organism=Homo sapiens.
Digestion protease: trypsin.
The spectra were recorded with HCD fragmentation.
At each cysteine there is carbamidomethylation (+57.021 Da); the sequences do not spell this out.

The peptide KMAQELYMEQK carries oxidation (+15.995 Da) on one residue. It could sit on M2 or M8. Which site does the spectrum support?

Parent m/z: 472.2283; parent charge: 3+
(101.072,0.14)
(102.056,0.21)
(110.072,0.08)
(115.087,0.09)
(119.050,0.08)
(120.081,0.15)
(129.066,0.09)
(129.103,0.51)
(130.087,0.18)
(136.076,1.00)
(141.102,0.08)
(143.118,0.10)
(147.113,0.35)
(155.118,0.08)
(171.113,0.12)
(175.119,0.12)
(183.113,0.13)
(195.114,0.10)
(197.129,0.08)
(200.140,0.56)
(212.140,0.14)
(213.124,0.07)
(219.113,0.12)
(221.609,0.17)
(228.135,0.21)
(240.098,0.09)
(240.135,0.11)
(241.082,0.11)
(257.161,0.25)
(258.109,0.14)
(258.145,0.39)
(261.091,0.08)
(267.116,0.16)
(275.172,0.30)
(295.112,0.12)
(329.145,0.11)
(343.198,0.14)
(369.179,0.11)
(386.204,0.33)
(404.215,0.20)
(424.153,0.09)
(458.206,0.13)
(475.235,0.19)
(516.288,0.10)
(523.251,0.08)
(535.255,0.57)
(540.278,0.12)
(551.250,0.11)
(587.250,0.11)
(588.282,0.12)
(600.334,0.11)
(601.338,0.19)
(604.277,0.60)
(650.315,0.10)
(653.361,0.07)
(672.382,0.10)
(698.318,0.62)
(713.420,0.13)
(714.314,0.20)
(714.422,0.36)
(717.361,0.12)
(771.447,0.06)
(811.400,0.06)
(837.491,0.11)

The modification is located at M2, i.e. KM[Oxidation]AQELYMEQK. Checked against y4 at 535.255, b5 at 604.277 and y5 at 698.318: M2 fits, no fit for M8.

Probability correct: 0.99
Assignments: immonium Y = 136.076 | y5 = 698.318 | b5 = 604.277 | y4 = 535.255 | y1-H2O = 129.103 | y2-NH3 = 258.145 | y1 = 147.113 | y3-H2O = 386.204 | y2 = 275.172 | y2-H2O = 257.161 | immonium E = 102.056 | y3 = 404.215 | b4 = 475.235 | y1-NH3 = 130.087 | int YM-CO = 267.116 | b2-CH4SO = 212.140 | int QE = 258.109 | immonium Q = 101.072 | b4-NH3 = 458.206 | b6 = 717.361 | b5-CH4SO = 540.278 | int YM = 295.112 | int AQE = 329.145 | b5-NH3 = 587.250 | int YME = 424.153 | int QE-H2O = 240.098 | int ME = 261.091 | b6-CH4SO = 653.361 | y6 = 811.400